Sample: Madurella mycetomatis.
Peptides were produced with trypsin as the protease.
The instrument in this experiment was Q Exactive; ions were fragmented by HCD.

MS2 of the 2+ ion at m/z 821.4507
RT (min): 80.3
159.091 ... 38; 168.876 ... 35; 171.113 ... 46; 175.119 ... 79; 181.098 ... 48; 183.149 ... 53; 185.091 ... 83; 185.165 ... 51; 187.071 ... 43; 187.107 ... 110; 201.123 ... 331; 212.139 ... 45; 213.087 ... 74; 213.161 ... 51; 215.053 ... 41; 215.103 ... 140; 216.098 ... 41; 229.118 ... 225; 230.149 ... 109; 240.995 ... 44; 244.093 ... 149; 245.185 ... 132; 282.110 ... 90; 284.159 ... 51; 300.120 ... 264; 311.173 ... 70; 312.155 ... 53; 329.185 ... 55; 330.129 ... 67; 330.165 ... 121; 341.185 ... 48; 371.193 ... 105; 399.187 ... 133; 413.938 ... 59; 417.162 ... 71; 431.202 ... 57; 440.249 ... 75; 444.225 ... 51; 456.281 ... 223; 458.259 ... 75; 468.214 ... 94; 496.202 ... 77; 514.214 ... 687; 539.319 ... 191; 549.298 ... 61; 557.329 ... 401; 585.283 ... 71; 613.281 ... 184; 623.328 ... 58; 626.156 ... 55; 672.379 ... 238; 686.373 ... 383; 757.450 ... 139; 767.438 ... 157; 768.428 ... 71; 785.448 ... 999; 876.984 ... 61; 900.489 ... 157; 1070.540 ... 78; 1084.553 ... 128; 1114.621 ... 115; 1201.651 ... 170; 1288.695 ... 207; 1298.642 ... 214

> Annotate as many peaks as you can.
y2 245.185
b2 229.118
b3 330.165
b4 458.259
b5 557.329
b6 686.373
b7 785.448
b10 1084.553
b12 1298.642
b3-H2O 312.155
b4-H2O 440.249
b5-H2O 539.319
b7-H2O 767.438
a2 201.123
internal PS 185.091
internal VI-CO 185.165
internal DV-CO 187.107
internal TK-H2O 212.139
internal VI 213.161
internal DV 215.103
internal TK 230.149
internal PSD-H2O 282.110
internal VPS 284.159
internal PSD 300.120
internal DVD 330.129
internal VPSD 399.187
internal SDVD 417.162
internal KVEV 456.281
internal PSDVD 514.214
internal PSDVDV 613.281

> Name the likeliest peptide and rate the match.
DLTKVEVPSDVDVIL, probability 99%

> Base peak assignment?
The m/z 785.448 peak is b7, meaning the first 7 residues (DLTKVEV), charge 1+.

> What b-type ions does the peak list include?
b2, b3, b4, b5, b6, b7, b10 and b12.

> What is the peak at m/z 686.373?
The signal at m/z 686.373 is annotated b6: the first 6 residues (DLTKVE), charge 1+.